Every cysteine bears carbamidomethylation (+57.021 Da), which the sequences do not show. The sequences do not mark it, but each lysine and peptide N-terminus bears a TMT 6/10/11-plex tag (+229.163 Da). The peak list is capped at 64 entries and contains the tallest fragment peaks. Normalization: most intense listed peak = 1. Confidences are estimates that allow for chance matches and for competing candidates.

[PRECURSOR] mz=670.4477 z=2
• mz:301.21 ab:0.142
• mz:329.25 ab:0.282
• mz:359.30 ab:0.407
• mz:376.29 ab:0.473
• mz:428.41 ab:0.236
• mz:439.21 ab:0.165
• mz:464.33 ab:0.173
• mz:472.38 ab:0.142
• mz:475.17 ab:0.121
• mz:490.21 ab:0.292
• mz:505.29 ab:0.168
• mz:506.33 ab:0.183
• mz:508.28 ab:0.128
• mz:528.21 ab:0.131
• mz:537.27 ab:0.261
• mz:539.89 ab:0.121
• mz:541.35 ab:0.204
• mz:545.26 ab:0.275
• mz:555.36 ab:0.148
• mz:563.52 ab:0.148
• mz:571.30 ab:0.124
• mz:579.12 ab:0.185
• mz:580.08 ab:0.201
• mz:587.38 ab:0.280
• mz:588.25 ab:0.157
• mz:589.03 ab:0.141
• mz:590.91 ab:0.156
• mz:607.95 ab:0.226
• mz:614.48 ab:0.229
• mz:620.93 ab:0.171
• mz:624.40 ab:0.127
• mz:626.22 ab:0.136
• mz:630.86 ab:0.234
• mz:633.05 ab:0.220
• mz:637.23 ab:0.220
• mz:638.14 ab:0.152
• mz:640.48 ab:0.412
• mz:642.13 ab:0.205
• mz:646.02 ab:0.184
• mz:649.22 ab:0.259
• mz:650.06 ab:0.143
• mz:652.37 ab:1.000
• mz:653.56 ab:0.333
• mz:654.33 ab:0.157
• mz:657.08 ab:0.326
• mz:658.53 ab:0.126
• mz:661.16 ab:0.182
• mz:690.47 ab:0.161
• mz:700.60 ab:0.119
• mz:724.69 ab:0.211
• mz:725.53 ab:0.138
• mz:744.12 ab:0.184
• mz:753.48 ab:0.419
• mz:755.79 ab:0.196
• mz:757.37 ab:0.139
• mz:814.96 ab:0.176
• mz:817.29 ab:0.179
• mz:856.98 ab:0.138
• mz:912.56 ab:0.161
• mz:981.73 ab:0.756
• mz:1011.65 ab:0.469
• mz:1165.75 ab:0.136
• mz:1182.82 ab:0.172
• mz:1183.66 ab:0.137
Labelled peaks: 359.30 = y3+ +ALR | 587.38 = y5+ +ID | 700.60 = y6+ +L | 912.56 = y8+ +LV | 1011.65 = y9+ +V | 506.33 = y9++ | 329.25 = b1+ +V | 428.41 = b2+ +V | 541.35 = b3+ +L | 640.48 = b4+ +V | 753.48 = b5+ +L | 981.73 = b7+ +ID | 1165.75 = b9+ +AL | 301.21 = a1+
First choice: VVLVLIDALR [95%]
PTMs: only the fixed ones
Formula: C60[13C]4H115N14[15N]O15
Precursor error: +0.5 ppm
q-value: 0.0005
Observed mass: 1338.881 Da

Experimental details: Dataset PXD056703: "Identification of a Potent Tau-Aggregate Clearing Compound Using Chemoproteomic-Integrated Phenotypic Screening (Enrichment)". The sample analysed here came from Homo sapiens. The sample: strain: SH-SY5Y; material: cell lysate; extract: streptavidin enrichment of probe-labelled proteins. For digestion, trypsin was used. Acquired on Orbitrap Fusion Lumos with CID. MS2 resolution: low (0.5 m/z tolerance).